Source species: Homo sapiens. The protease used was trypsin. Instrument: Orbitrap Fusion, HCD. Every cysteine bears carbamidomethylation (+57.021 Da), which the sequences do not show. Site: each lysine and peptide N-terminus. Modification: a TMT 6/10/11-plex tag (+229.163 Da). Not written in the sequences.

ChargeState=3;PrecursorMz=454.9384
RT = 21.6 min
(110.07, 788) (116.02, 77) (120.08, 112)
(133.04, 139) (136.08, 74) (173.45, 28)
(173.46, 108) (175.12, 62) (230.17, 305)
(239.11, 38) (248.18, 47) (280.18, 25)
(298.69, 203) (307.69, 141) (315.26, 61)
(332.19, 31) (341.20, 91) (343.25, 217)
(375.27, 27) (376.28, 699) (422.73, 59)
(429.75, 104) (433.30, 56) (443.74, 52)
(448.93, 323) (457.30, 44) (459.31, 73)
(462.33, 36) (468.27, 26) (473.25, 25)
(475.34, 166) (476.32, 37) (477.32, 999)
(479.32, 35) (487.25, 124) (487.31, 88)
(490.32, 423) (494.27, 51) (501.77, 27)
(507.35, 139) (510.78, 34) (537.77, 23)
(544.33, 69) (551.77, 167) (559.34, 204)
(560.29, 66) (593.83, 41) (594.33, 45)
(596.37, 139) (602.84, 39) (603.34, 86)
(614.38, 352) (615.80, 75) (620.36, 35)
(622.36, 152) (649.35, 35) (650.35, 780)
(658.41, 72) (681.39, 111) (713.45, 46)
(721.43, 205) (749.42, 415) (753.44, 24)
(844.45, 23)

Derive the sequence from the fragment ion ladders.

The precursor ion at m/z 454.9384 carries charge 3+, so its neutral mass is 1361.793 Da.

For the y series, read from the C-terminus and start from water plus a proton (19.018):
y1 376.28: +357.26 = K(+229.16)
y2 477.32: +101.04 = T
y3 614.38: +137.06 = H
y4 713.45: +99.07 = V
The gap from the last y ion to the whole peptide (MH+) is 649.35, which corresponds to unidentified residues

In the b series, reading runs from the N-terminus and begins at a proton (1.007):
b1 343.25: +342.24 = L/I with the terminal +229.16
b2 490.32: +147.07 = F
b3 650.35: +160.03 = C(+57.02)
b4 749.42: +99.07 = V
The last b ion falls 595.37 short of MH+ minus water, which corresponds to unidentified residues

We match the spectrum to LFCVHTK, calculated mass 1361.790 Da. The mass differences alone cannot distinguish L from I.

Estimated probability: 99%
Peak assignments: [(376.28, "y1"), (477.32, "y2"), (614.38, "y3"), (307.69, "y3++"), (713.45, "y4"), (510.78, "y6++"), (343.25, "b1"), (490.32, "b2"), (650.35, "b3"), (749.42, "b4"), (443.74, "b5++"), (494.27, "b6++"), (459.31, "y2-H2O"), (596.37, "y3-H2O"), (298.69, "y3-H2O++"), (501.77, "y6-H2O++"), (315.26, "a1"), (462.33, "a2"), (622.36, "a3"), (721.43, "a4"), (448.93, "precursor-H2O+++"), (239.11, "int HT"), (110.07, "Imm-H"), (120.08, "Imm-F"), (133.04, "Imm-C(cam)"), (230.17, "cleaved tag")]